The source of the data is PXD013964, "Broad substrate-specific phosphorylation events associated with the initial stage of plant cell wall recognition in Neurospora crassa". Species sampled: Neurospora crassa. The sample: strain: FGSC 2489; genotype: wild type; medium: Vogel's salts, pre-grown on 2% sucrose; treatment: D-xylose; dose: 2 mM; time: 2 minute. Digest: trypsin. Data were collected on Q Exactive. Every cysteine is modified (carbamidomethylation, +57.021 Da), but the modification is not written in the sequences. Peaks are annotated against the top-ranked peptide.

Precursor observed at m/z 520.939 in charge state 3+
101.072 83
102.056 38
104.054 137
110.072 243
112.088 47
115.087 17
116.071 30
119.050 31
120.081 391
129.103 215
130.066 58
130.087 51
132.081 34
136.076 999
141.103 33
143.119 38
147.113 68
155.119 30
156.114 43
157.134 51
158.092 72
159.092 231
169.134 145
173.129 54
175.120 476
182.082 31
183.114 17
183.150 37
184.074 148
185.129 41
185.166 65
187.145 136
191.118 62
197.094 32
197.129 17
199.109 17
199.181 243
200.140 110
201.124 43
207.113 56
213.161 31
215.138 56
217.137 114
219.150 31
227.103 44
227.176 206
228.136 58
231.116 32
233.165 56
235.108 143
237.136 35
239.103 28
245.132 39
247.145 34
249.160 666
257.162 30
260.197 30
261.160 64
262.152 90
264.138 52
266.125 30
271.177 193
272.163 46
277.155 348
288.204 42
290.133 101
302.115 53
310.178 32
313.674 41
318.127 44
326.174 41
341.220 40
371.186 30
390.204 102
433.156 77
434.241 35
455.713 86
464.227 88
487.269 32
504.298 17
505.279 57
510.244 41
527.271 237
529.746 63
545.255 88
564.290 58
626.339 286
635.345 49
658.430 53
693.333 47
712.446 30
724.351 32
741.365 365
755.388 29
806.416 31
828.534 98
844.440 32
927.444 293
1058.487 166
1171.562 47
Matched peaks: 175.120 y1 +R; 262.152 y2 +S; 390.204 y3 +Q; 527.271 y4 +H; 264.138 y4++; 626.339 y5 +V; 313.674 y5++; 741.365 y6 +D; 371.186 y6++; 927.444 y7 +W; 464.227 y7++; 1058.487 y8 +M; 529.746 y8++; 1171.562 y9 +L; 277.155 b2 +IY; 158.092 y1-NH3; 510.244 y4-NH3; 455.713 y7-NH3++; 249.160 a2; 199.181 internal-LL-CO; 217.137 internal-LM-CO; 227.176 internal-LL; 237.136 internal-VH; 245.132 internal-LM; 266.125 internal-HQ; 290.133 internal-MW-CO; 302.115 internal-WD; 318.127 internal-MW; 433.156 internal-MWD; 101.072 imm. Q; 104.054 imm. M; 110.072 imm. H; 112.088 imm. R-NH3; 136.076 imm. Y; 159.092 imm. W
Sequence: IYLLMWDVHQSR (prob. 99%)
Share of listed intensity explained: 62%
Taxon: Neurospora crassa